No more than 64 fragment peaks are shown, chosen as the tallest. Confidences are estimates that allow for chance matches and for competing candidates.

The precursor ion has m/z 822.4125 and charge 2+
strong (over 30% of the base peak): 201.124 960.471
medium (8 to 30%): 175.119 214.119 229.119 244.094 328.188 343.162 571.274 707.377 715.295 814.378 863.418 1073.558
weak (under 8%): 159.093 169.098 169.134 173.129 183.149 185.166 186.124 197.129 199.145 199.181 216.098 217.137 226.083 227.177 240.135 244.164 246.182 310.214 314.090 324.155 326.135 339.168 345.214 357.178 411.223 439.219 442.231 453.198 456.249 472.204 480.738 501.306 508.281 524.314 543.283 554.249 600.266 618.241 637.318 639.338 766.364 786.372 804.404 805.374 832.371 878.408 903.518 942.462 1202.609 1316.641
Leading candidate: DIVNELPPEEFDVK (confident, 99%)
Calculated mass: 1642.8090 Da
Explained intensity: 71%
Cleavages seen: 10 of 13
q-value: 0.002
From protein: Ig-like domain-containing protein (A0A8R2LVD1)
Protein positions: 20-33
Precursor neutral mass: 1642.810 Da
Specificity: one end was not made by the enzyme
Residues the ladder does not order: D1-I2, F11-D12, V13-K14
Peak annotations: VN-CO internal (186.124); a2 (201.124); VN internal (214.119); NE-CO internal (216.098); NE-H2O internal (226.083); b2 (229.119); NE internal (244.094); y2 (246.182); PPE internal (324.155); b3 (328.188); NEL-H2O internal (339.168); VNE internal (343.162); NEL internal (357.178); b4 (442.231); PPEE internal (453.198); IVNE internal (456.249); y8(2+) (480.738); y4 (508.281); a5 (543.283); b5-NH3 (554.249); b5 (571.274); PPEEF internal (600.266); PEEFD internal (618.241); y5 (637.318); PPEEFD internal (715.295); y6 (766.364); y7 (863.418); y8-H2O (942.462); y8 (960.471); y9 (1073.558); y11 (1316.641)

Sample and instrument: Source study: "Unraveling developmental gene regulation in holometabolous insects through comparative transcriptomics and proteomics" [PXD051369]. Taxon: Bombyx mori. Conditions of this sample: material: whole animal; time: pupa, day 3 post-pupation; stage: pupa. Protein digestion was performed with trypsin. How were the spectra acquired? On Orbitrap Exploris 480, using HCD.